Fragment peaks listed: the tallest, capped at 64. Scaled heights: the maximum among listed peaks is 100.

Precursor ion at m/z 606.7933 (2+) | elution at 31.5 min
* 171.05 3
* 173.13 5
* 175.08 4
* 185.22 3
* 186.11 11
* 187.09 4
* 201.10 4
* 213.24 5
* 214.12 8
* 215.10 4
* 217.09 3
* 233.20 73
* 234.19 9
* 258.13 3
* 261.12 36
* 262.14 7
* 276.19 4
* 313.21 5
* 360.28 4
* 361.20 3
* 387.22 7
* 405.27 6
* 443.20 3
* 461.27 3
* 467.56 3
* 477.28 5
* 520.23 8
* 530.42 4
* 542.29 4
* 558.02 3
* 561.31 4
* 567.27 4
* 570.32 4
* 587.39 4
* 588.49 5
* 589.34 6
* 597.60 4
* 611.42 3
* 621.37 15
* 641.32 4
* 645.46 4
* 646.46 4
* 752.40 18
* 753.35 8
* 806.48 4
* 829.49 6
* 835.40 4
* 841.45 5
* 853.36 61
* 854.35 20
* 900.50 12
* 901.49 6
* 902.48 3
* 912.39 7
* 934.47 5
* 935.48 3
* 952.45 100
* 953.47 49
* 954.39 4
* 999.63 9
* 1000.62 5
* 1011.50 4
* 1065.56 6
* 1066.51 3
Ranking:
#1 FIVTMTDEEK, 99%
Chemical formula: C53H85N11O19S | Explained intensity: 67% | Cleavages seen: 9 of 9 | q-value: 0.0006 | Measured neutral mass: 1211.572 Da
Fragment ions: 276.19 -> y2, 405.27 -> y3, 520.23 -> y4, 621.37 -> y5, 752.40 -> y6, 853.36 -> y7, 952.45 -> y8, 1065.56 -> y9, 261.12 -> b2, 360.28 -> b3, 461.27 -> b4, 1066.51 -> b9, 258.13 -> y2-18, 387.22 -> y3-18, 835.40 -> y7-18, 934.47 -> y8-18, 443.20 -> b4-18, 233.20 -> a2, 753.35 -> y6 iso1, 854.35 -> y7 iso1, 953.47 -> y8 iso1

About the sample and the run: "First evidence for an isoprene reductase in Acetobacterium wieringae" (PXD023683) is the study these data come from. Experimental condition: organism: enrichment culture (Acetobacterium wieringae and Comamonas sp.); material: cells; medium: H2/bicarbonate minimal medium; treatment: no isoprene; time: 10 days. Digestion of the proteins employed trypsin. Spectra from Orbitrap Fusion Lumos, fragmentation method HCD. The fragment scans are low resolution (about ±0.5 m/z).